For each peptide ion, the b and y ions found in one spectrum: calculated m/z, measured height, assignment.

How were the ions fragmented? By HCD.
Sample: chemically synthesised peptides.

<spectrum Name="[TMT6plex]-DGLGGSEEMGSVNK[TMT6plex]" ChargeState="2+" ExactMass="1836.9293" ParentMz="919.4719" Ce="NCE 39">
<mz_array>345.20 376.28 402.22 490.32 515.30 572.32 589.39 629.35 676.42 716.38 733.44 845.42 864.48 974.46 993.52 1105.50 1122.57 1162.52 1209.60 1249.56 1266.62 1323.64 1348.63 1436.73 1462.67 1493.75</mz_array>
<intensity_array>100.0 75.0 76.0 82.0 53.0 35.0 24.0 25.0 23.0 23.0 41.0 36.0 30.0 47.0 15.0 17.0 5.0 13.0 6.0 18.0 7.0 12.0 4.0 2.0 4.0 8.0</intensity_array>
<label>"b1" "y1" "b2" "y2" "b3" "b4" "y3" "b5" "y4" "b6" "y5" "b7" "y6" "b8" "y7" "b9" "y8" "b10" "y9" "b11" "y10" "y11" "b12" "y12" "b13" "y13"</label>
</spectrum>

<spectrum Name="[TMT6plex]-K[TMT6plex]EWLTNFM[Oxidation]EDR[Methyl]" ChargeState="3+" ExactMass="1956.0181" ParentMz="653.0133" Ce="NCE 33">
<mz_array>189.13 294.22 304.16 358.74 433.20 451.78 471.70 508.32 558.84 580.24 587.43 615.87 689.40 716.47 727.31 762.92 827.44 884.95 942.40 1015.63 1055.48 1230.72 1241.56 1370.60</mz_array>
<intensity_array>100.0 12.0 60.0 58.0 6.0 50.0 1.0 50.0 31.0 3.0 3.0 55.0 28.0 4.0 4.0 9.0 13.0 21.0 8.0 3.0 4.0 3.0 3.0 1.0</intensity_array>
<label>"y1" "b1²⁺" "y2" "b2²⁺" "y3" "b3²⁺" "y7²⁺" "b4²⁺" "b5²⁺" "y4" "b1" "b6²⁺" "b7²⁺" "b2" "y5" "b8²⁺" "b9²⁺" "b10²⁺" "y7" "b4" "y8" "b6" "y9" "y10"</label>
</spectrum>

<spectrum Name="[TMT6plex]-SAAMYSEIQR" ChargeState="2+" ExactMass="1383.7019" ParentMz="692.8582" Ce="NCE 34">
<mz_array>175.12 303.18 317.20 388.24 416.26 459.28 590.32 632.34 753.38 795.40 840.41 926.44 969.45 997.48 1068.51 1082.54 1210.60</mz_array>
<intensity_array>100.0 12.5 37.5 37.5 50.0 37.5 50.0 12.5 50.0 25.0 37.5 25.0 87.5 12.5 25.0 25.0 12.5</intensity_array>
<label>"y1" "y2" "b1" "b2" "y3" "b3" "b4" "y5" "b5" "y6" "b6" "y7" "b7" "y8" "y9" "b8" "b9"</label>
</spectrum>

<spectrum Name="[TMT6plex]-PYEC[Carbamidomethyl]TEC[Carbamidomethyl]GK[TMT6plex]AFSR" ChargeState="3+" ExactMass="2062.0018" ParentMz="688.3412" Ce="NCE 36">
<mz_array>175.12 262.15 409.22 419.26 447.77 480.26 490.29 527.79 592.31 619.33 722.85 779.36 787.37 792.38 827.90 868.90 880.41 894.54 901.44 944.95 1009.45 1054.57 1183.61 1284.66 1444.69 1573.73 1736.79</mz_array>
<intensity_array>100.0 10.0 11.0 5.0 10.0 12.0 22.0 48.0 12.0 44.0 39.0 24.0 29.0 29.0 33.0 26.0 24.0 8.0 21.0 75.0 33.0 16.0 14.0 12.0 10.0 6.0 7.0</intensity_array>
<label>"y1" "y2" "y3" "y5²⁺" "y6²⁺" "y4" "b2" "y7²⁺" "y8²⁺" "b3" "y10²⁺" "b4" "y11²⁺" "b9²⁺" "b10²⁺" "y12²⁺" "b5" "y6" "b11²⁺" "b12²⁺" "b6" "y7" "y8" "y9" "y10" "y11" "y12"</label>
</spectrum>

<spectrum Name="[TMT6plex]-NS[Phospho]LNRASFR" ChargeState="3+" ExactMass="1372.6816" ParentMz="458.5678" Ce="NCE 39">
<mz_array>175.12 205.11 318.68 322.19 344.21 375.70 409.22 432.25 480.26 511.21</mz_array>
<intensity_array>75.0 2.0 10.0 13.0 28.0 11.0 46.0 100.0 62.0 2.0</intensity_array>
<label>"y1" "y3²⁺" "y5²⁺" "y2" "b1" "y6²⁺" "y3" "y7²⁺" "y4" "b2"</label>
</spectrum>

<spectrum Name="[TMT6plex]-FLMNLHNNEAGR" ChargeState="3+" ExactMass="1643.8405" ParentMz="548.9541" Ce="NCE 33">
<mz_array>175.12 232.14 303.18 377.24 399.19 432.22 455.73 490.32 493.28 512.75 546.26 550.30 607.32 621.36 634.81 660.31 671.84 735.41 735.87 797.36 848.49 910.45</mz_array>
<intensity_array>8.6 2.9 17.1 8.6 60.0 8.6 8.6 28.6 17.1 2.9 37.1 20.0 8.6 31.4 2.9 100.0 8.6 82.9 2.9 34.3 51.4 2.9</intensity_array>
<label>"y1" "y2" "y3" "b1" "y7²⁺" "y4" "y8²⁺" "b2" "b6²⁺" "y9²⁺" "y5" "b7²⁺" "b8²⁺" "b3" "y11²⁺" "y6" "b9²⁺" "b4" "b11²⁺" "y7" "b5" "y8"</label>
</spectrum>

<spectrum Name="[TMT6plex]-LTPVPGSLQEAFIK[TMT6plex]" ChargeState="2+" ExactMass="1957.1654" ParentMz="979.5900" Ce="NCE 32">
<mz_array>343.25 376.28 444.30 489.36 541.35 636.43 640.42 659.88 707.47 709.42 737.48 757.94 794.50 808.47 836.51 881.53 964.57 994.61 1077.65 1122.67 1164.68 1221.70 1251.71 1318.76 1322.75 1417.83 1469.82 1514.88 1582.90 1615.93</mz_array>
<intensity_array>55.0 50.0 100.0 21.0 3.0 18.0 91.0 41.0 21.0 3.0 1.0 7.0 3.0 11.0 10.0 6.0 12.0 8.0 7.0 4.0 5.0 5.0 8.0 96.0 7.0 4.0 10.0 55.0 10.0 18.0</intensity_array>
<label>"b1" "y1" "b2" "y2" "b3" "y3" "b4" "y10²⁺" "y4" "y11²⁺" "b5" "y12²⁺" "b6" "y13²⁺" "y5" "b7" "y6" "b8" "y7" "b9" "y8" "y9" "b10" "y10" "b11" "y11" "b12" "y12" "b13" "y13"</label>
</spectrum>

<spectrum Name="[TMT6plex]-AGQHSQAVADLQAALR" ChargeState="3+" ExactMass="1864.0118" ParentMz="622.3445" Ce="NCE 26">
<mz_array>175.12 288.20 312.18 355.69 359.24 419.72 430.28 455.24 486.29 504.77 540.29 558.34 597.81 621.84 623.35 654.35 671.42 690.37 710.38 718.38 753.90 754.40 786.45 789.42 845.96 857.48 956.55 1027.59 1155.65 1242.68</mz_array>
<intensity_array>4.0 2.0 18.0 28.0 4.0 53.0 6.0 100.0 9.0 58.0 26.0 11.0 37.0 92.0 18.0 9.0 18.0 2.0 5.0 8.0 6.0 1.0 24.0 4.0 2.0 58.0 32.0 30.0 12.0 6.0</intensity_array>
<label>"y1" "y2" "b4²⁺" "b5²⁺" "y3" "b6²⁺" "y4" "b7²⁺" "b3" "b8²⁺" "b9²⁺" "y5" "b10²⁺" "y12²⁺" "b4" "b11²⁺" "y6" "y13²⁺" "b5" "b12²⁺" "b13²⁺" "y14²⁺" "y7" "b14²⁺" "b15²⁺" "y8" "y9" "y10" "y11" "y12"</label>
</spectrum>

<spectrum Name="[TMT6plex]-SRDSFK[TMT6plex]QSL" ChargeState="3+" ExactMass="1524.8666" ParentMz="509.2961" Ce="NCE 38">
<mz_array>132.10 219.13 237.16 294.67 317.20 338.18 347.19 411.72 588.33 590.35 605.34 654.38 704.45 822.43 851.52 938.55 1053.58</mz_array>
<intensity_array>36.7 40.0 21.7 100.0 6.7 11.7 6.7 10.0 16.7 28.3 15.0 11.7 33.3 15.0 8.3 25.0 6.7</intensity_array>
<label>"y1" "y2" "b2²⁺" "b3²⁺" "b1" "b4²⁺" "y3" "b5²⁺" "b3" "b6²⁺" "y8²⁺" "b7²⁺" "y4" "b5" "y5" "y6" "y7"</label>
</spectrum>

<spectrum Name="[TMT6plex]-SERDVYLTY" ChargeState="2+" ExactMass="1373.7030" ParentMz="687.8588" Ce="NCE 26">
<mz_array>182.08 283.13 317.20 359.19 396.21 408.72 446.24 490.26 546.80 597.32 602.35 658.34 717.37 816.44 929.47 979.50 1058.52 1092.59 1193.64</mz_array>
<intensity_array>14.7 39.7 1.5 41.2 2.9 8.8 5.9 29.4 67.6 100.0 1.5 2.9 11.8 4.4 4.4 13.2 1.5 22.1 5.9</intensity_array>
<label>"y1" "y2" "b1" "b4²⁺" "y3" "b5²⁺" "b2" "b6²⁺" "b7²⁺" "b8²⁺" "b3" "y5" "b4" "b5" "y7" "b6" "y8" "b7" "b8"</label>
</spectrum>

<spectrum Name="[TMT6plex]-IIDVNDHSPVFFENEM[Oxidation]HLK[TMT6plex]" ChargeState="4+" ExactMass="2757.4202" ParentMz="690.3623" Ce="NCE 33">
<mz_array>313.71 343.25 376.28 387.23 451.75 456.34 489.36 508.77 518.78 545.95 562.30 571.37 573.29 574.96 610.83 620.65 626.42 646.83 660.36 720.36 730.03 733.90 757.36 769.90 773.45 784.48 807.43 818.42 861.94 871.95 899.50 902.50 928.97 930.47 993.49 1016.54 1036.56 1067.01 1123.59 1145.58</mz_array>
<intensity_array>32.0 11.0 71.0 15.0 3.0 7.0 51.0 11.0 71.0 4.0 100.0 36.0 4.0 1.0 4.0 3.0 25.0 8.0 13.0 14.0 3.0 10.0 1.0 3.0 3.0 6.0 4.0 30.0 8.0 6.0 36.0 1.0 3.0 1.0 4.0 2.0 2.0 1.0 3.0 1.0</intensity_array>
<label>"y3²⁺" "b1" "y1" "y4²⁺" "y5²⁺" "b2" "y2" "y6²⁺" "b7²⁺" "y11³⁺" "b8²⁺" "b3" "y7²⁺" "y12³⁺" "b9²⁺" "y13³⁺" "y3" "y8²⁺" "b10²⁺" "y9²⁺" "y16³⁺" "b11²⁺" "b17³⁺" "y10²⁺" "y4" "b5" "b12²⁺" "y11²⁺" "y12²⁺" "b13²⁺" "b6" "y5" "b14²⁺" "y13²⁺" "b15²⁺" "y6" "b7" "b16²⁺" "b8" "y7"</label>
</spectrum>

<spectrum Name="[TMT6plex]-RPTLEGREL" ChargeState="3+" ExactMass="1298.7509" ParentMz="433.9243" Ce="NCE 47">
<mz_array>132.10 193.64 242.17 261.14 292.69 349.23 386.27 413.75 417.25 442.26 474.27 584.37 603.31 697.46 716.39 817.44 826.50 883.52 914.49</mz_array>
<intensity_array>39.5 30.3 5.3 6.6 18.4 18.4 21.1 52.6 3.9 32.9 92.1 3.9 100.0 2.6 21.1 11.8 3.9 6.6 14.5</intensity_array>
<label>"y1" "b1²⁺" "b2²⁺" "y2" "b3²⁺" "b4²⁺" "b1" "b5²⁺" "y3" "b6²⁺" "y4" "b3" "y5" "b4" "y6" "y7" "b5" "b6" "y8"</label>
</spectrum>

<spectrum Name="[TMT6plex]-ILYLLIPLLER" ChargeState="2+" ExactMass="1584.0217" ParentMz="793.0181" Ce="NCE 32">
<mz_array>175.12 343.25 456.34 619.40 627.38 732.49 740.47 845.57 853.55 958.65 966.63 1129.70 1242.78</mz_array>
<intensity_array>62.5 100.0 62.5 50.0 37.5 37.5 25.0 75.0 37.5 75.0 37.5 62.5 100.0</intensity_array>
<label>"y1" "b1" "b2" "b3" "y5" "b4" "y6" "b5" "y7" "b6" "y8" "y9" "y10"</label>
</spectrum>

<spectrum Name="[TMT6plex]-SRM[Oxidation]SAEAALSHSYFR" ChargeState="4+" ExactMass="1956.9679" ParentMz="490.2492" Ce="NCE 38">
<mz_array>175.12 237.16 317.20 322.19 355.17 398.69 454.23 455.23 485.25 489.75 490.75 525.27 526.27 572.28 581.81 625.32 626.31 709.34 796.37 909.46 1049.52</mz_array>
<intensity_array>38.0 5.0 3.0 9.0 33.0 10.0 24.0 7.0 26.0 40.0 14.0 58.0 11.0 100.0 20.0 14.0 10.0 21.0 20.0 5.0 4.0</intensity_array>
<label>"y1" "b2²⁺" "b1" "y2" "y5²⁺" "y6²⁺" "b6²⁺" "y7²⁺" "y3" "b7²⁺" "y8²⁺" "b8²⁺" "y9²⁺" "y4" "b9²⁺" "b10²⁺" "y11²⁺" "y5" "y6" "y7" "b8"</label>
</spectrum>